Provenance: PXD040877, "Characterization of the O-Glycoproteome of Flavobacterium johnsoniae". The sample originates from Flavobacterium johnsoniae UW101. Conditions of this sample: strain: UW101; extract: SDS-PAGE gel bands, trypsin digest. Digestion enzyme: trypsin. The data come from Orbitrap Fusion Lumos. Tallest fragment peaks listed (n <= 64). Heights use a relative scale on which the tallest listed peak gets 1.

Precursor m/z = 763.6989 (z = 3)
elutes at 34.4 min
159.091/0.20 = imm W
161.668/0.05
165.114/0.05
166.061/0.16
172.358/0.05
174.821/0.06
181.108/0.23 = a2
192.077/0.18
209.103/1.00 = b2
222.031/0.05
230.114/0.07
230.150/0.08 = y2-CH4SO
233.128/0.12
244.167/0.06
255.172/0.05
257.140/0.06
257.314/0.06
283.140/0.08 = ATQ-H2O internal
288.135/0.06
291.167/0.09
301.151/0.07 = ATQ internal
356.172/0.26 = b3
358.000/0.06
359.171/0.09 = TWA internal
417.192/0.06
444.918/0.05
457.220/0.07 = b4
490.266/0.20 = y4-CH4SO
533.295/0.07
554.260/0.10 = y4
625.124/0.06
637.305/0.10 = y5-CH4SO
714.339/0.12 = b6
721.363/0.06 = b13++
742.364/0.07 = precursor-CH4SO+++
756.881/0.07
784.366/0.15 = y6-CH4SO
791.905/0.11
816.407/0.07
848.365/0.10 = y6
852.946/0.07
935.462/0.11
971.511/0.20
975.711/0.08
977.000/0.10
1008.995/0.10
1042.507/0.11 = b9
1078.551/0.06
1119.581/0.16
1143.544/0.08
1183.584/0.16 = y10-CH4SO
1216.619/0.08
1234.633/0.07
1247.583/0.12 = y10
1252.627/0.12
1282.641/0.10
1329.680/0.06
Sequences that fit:
* AHFTWATQVGDKVFM(ox)PYM(ox)K [90%]
Modifications: oxidation on M15 and oxidation on M18
Backbone bonds with an ion: 7 of 18
Stretches of unproven order: A1-H2, W5-A6, T7-V9, G10-V13, F14-M15, P16-K19